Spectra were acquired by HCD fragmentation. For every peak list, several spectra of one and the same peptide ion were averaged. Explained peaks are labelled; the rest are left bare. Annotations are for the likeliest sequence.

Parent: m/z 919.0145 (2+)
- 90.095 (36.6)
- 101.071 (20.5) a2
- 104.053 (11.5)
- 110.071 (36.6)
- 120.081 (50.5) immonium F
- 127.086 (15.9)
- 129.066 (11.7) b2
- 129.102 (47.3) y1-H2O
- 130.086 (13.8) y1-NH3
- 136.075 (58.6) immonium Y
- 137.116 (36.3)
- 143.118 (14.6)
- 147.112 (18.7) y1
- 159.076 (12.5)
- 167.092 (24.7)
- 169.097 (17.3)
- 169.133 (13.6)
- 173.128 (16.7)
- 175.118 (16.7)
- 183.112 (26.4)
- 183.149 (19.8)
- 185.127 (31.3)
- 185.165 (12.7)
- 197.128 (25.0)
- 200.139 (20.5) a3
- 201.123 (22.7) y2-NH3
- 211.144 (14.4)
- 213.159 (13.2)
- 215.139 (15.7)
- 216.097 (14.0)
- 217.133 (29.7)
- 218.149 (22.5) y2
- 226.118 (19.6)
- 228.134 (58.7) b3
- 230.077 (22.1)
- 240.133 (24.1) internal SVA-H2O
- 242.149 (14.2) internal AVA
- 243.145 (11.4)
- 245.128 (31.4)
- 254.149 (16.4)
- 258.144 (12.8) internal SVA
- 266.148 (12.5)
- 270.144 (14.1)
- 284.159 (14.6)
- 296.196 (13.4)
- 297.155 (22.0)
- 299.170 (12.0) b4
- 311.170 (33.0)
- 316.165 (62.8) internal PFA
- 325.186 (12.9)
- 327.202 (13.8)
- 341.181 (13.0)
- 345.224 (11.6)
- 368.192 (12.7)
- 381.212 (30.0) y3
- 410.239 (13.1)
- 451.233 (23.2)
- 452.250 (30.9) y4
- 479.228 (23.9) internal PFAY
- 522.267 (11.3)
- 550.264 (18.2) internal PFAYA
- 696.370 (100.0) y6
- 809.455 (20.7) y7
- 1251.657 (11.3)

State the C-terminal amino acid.
Lysine (K)

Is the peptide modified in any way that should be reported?
Yes, carbamylation on S5.

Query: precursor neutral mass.
1836.014 Da, the result of (m/z minus 1.00728) times 2.

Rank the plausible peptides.
GAVAS[Carbamyl]LTSVAKLPFAYAK
Confidence in the match: secure, 99%

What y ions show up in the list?
y1, y2, y3, y4, y6 and y7.

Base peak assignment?
That's y6 at m/z 696.370, in other words the last 6 residues (PFAYAK), charge 1+.

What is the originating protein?
Formate acetyltransferase 1 (pflB, P09373), residues 644 to 661.

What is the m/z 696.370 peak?
m/z 696.370 is identified as y6, representing the last 6 residues (PFAYAK), charge 1+.